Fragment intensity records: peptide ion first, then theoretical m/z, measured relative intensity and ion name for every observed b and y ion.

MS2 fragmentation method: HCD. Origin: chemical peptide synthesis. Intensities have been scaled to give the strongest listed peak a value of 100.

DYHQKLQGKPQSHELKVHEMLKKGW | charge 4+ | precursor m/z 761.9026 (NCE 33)
205.097 32 y1
262.119 40 y2
390.214 73 y3
416.156 100 b3
514.771 55 y8^2
518.309 31 y4
544.215 37 b4
549.788 78 b9^2
564.305 17 y9^2
628.353 14 y10^2
631.393 16 y5
649.680 80 y16^3
672.310 26 b5
684.895 15 y11^2
692.379 65 y17^3
711.386 32 y18^3
718.712 33 b18^3
749.416 17 y12^2
785.394 19 b6
791.767 16 y20^3
834.465 39 y21^3
843.101 17 b21^3
861.461 28 y14^2
891.476 23 y7
895.453 19 b15^2
913.453 16 b7
928.497 22 b23^3
974.017 70 y16^2
1028.535 23 y8

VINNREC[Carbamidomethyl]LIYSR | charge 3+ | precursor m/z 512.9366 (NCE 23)
213.160 10 b2
269.653 2 y4^2
425.214 9 y3
443.714 1 b7^2
500.256 2 b8^2
538.298 8 y4
548.782 1 y8^2
605.803 7 y9^2
651.382 1 y5
662.825 100 y10^2
719.367 18 y11^2
886.420 1 b7
999.504 2 b8

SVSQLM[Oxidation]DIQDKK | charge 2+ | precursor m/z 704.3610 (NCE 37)
147.113 29 y1
187.108 100 b2
274.140 13 b3
275.208 69 y2
390.235 37 y3
402.198 8 b4
447.223 4 y7^2
503.766 9 y8^2
515.282 7 b5
518.293 38 y4
611.311 13 y10^2
631.377 50 y5
746.404 39 y6
777.345 2 b7
893.440 38 y7
1006.524 32 y8
1134.582 3 y9
1221.614 16 y10

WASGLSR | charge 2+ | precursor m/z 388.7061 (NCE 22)
175.119 2 y1
258.124 24 b2
260.148 1 y5^2
262.151 3 y2
345.156 3 b3
375.235 2 y3
432.257 16 y4
519.289 100 y5
590.326 54 y6

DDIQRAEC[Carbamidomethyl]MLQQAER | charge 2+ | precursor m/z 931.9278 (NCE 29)
175.119 15 y1
344.145 2 b3
375.199 2 y3
628.305 2 b5
696.330 1 y11^2
744.400 2 y6
816.901 100 y13^2
828.385 7 b7
874.414 69 y14^2
875.440 1 y7
1035.471 9 y8
1119.456 2 b9
1164.514 4 y9
1232.540 5 b10
1235.551 8 y10
1360.598 5 b11
1688.737 6 b14

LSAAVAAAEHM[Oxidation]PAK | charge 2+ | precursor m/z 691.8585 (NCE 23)
147.113 49 y1
218.150 7 y2
272.160 11 b3
315.203 43 y3
343.198 36 b4
442.266 29 b5
462.238 12 y4
513.303 18 b6
520.763 13 y10^2
556.282 18 y11^2
584.340 43 b7
591.800 28 y12^2
599.297 16 y5
635.316 24 y13^2
728.340 21 y6
799.377 34 y7
870.414 54 y8
921.479 12 b10
941.451 100 y9
1040.519 34 y10
1068.514 30 b11
1111.556 13 y11

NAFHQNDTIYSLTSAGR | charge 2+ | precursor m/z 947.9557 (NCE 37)
175.119 40 y1
186.087 70 b2
232.140 22 y2
303.178 18 y3
333.156 63 b3
390.210 49 y4
470.215 57 b4
491.257 41 y5
598.273 25 b5
604.341 25 y6
691.373 68 y7
712.316 7 b6
781.882 19 y14^2
827.343 10 b7
854.437 95 y8
928.391 8 b8
967.521 39 y9
1041.475 6 b9
1068.568 98 y10
1183.595 43 y11
1204.538 3 b10
1297.638 100 y12
1425.697 73 y13
1562.756 21 y14

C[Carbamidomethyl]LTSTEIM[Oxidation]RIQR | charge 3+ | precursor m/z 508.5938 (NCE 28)
175.119 2 y1
274.122 11 b2
286.685 1 y4^2
303.178 1 y2
360.203 1 y5^2
375.170 4 b3
416.745 2 y6^2
481.266 8 y7^2
531.790 7 y8^2
575.306 20 y9^2
625.830 100 y10^2
682.372 9 y11^2

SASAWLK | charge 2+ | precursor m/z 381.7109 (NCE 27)
147.113 11 y1
159.076 45 b2
246.108 2 b3
260.197 20 y2
302.676 1 y5^2
317.146 1 b4
338.195 1 y6^2
446.276 17 y3
503.225 1 b5
517.313 13 y4
604.345 100 y5
616.309 1 b6
675.382 14 y6

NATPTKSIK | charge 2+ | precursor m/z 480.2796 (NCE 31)
147.113 13 y1
186.087 37 b2
260.197 2 y2
287.135 15 b3
337.216 18 y6^2
347.229 8 y3
387.740 17 y7^2
423.258 4 y8^2
475.324 5 y4
576.372 7 y5
673.424 100 y6
700.362 2 b7
774.472 39 y7
813.446 2 b8
845.509 5 y8

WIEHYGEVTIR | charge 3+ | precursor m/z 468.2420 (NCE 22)
175.119 5 y1
195.129 5 y3^2
244.663 8 y4^2
283.640 2 b4^2
288.203 7 y2
300.171 11 b2
309.184 1 y5^2
337.695 1 y6^2
365.171 3 b5^2
389.251 45 y3
393.682 3 b6^2
419.227 16 y7^2
429.213 1 b3
458.203 10 b7^2
487.756 25 y8^2
488.319 24 y4
507.738 3 b8^2
552.278 79 y9^2
558.261 1 b9^2
566.272 6 b4
608.820 100 y10^2
614.803 1 b10^2
617.362 8 y5
674.383 22 y6
729.336 2 b5
786.357 1 b6
837.446 11 y7
915.400 6 b7
974.505 1 y8
1014.468 1 b8